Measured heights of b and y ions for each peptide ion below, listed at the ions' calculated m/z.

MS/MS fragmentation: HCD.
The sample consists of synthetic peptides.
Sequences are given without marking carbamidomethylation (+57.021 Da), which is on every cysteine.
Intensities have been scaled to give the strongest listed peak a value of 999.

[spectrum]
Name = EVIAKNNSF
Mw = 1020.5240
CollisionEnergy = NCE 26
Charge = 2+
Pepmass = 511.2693
166.086/362(y(1)) 229.118/465(b(2)) 253.118/199(y(2)) 340.672/15(y(6)^2+) 342.202/67(b(3)) 367.161/12(y(3)) 397.214/396(y(7)^2+) 413.239/21(b(4))
446.748/16(y(8)^2+) 481.204/39(y(4)) 609.299/343(y(5)) 655.377/7(b(6)) 680.336/962(y(6)) 769.420/37(b(7)) 793.420/999(y(7)) 856.452/56(b(8))
892.489/23(y(8))

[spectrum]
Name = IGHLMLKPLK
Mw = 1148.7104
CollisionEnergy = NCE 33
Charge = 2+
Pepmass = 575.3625
147.113/465(y(1)) 171.113/106(b(2)) 260.197/111(y(2)) 308.172/999(b(3)) 333.194/80(b(6)^2+) 357.250/749(y(3)) 421.256/257(b(4)) 445.768/69(b(8)^2+)
485.345/155(y(4)) 490.310/928(y(8)^2+) 502.310/80(b(9)^2+) 518.820/548(y(9)^2+) 552.296/325(b(5)) 598.429/157(y(5)) 665.380/217(b(6)) 729.469/595(y(6))
793.475/78(b(7)) 842.553/582(y(7)) 890.528/66(b(8)) 1003.612/73(b(9)) 1036.634/51(y(9))

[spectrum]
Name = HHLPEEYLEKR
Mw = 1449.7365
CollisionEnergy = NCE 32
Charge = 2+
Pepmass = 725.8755
175.119/175(y(1)) 275.125/418(b(2)) 303.214/148(y(2)) 388.209/127(b(3)) 532.275/47(y(8)^2+) 588.817/46(y(9)^2+) 657.346/99(y(10)^2+) 1063.542/999(y(8))
1176.626/471(y(9)) 1313.685/83(y(10))

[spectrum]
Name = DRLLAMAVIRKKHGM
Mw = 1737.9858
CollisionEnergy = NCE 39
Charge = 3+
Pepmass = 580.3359
150.058/601(y(1)) 207.080/228(y(2)) 272.135/309(b(2)) 344.139/767(y(3)) 385.219/84(b(3)) 386.213/54(b(7)^2+) 472.234/89(y(4)) 498.303/237(b(4))
569.341/507(b(5)) 570.340/270(b(10)^2+) 600.329/211(y(5)) 621.352/140(y(11)^2+) 634.387/345(b(11)^2+) 677.894/132(y(12)^2+) 698.435/999(b(12)^2+) 700.381/365(b(6))
756.430/140(y(6)) 766.964/105(b(13)^2+) 771.418/448(b(7)) 869.514/240(y(7)) 870.487/255(b(8)) 968.582/120(y(8)) 1039.619/133(y(9))

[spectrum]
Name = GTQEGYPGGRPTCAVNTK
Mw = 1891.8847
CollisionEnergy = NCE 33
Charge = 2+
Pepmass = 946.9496
147.113/58(y(1)) 159.076/33(b(2)) 248.160/226(y(2)) 287.135/42(b(3)) 362.203/335(y(3)) 416.178/58(b(4)) 461.272/29(y(4)) 473.199/60(b(5))
532.309/42(y(5)) 629.322/355(y(12)^2+) 636.262/127(b(6)) 710.854/43(y(13)^2+) 739.364/229(y(14)^2+) 803.886/55(y(15)^2+) 867.915/104(y(16)^2+) 890.440/100(y(8))
918.439/38(y(17)^2+) 1003.459/109(b(10)) 1160.584/91(y(11)) 1257.637/999(y(12)) 1432.627/47(b(14)) 1477.722/109(y(14)) 1531.696/40(b(15))

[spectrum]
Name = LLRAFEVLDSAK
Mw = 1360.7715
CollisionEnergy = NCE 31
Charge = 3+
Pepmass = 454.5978
147.113/444(y(1)) 218.150/141(y(2)) 227.175/167(b(2)) 267.150/189(y(5)^2+) 305.182/361(y(3)) 420.209/542(y(4)) 533.293/741(y(5)) 568.309/237(y(10)^2+)
601.382/216(b(5)) 624.851/252(y(11)^2+) 632.361/473(y(6)) 730.425/999(b(6)) 829.493/183(b(7))

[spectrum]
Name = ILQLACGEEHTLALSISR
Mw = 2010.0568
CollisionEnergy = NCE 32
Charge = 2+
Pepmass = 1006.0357
175.119/248(y(1)) 227.175/376(b(2)) 262.151/186(y(2)) 355.234/999(b(3)) 375.235/95(y(3)) 462.267/415(y(4)) 468.318/165(b(4)) 539.355/102(b(5))
575.351/255(y(5)) 646.388/360(y(6)) 736.862/207(y(13)^2+) 759.472/269(y(7)) 772.380/239(y(14)^2+) 828.922/226(y(15)^2+) 860.520/266(y(8)) 885.450/115(b(8))
892.952/135(y(16)^2+) 949.494/101(y(17)^2+) 997.579/568(y(9)) 1126.621/307(y(10)) 1151.551/97(b(10)) 1255.664/174(y(11)) 1312.686/622(y(12)) 1436.720/113(b(13))
1472.716/639(y(13)) 1543.753/569(y(14)) 1549.804/90(b(14)) 1656.837/218(y(15))

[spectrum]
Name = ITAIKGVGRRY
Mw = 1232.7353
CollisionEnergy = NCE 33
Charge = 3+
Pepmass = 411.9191
182.081/40(y(1)) 215.139/48(b(2)) 286.176/10(b(3)) 338.182/14(y(2)) 354.201/51(y(6)^2+) 418.248/180(y(7)^2+) 474.791/197(y(8)^2+) 510.309/620(y(9)^2+)
560.833/999(y(10)^2+) 707.395/27(y(6)) 835.490/21(y(7))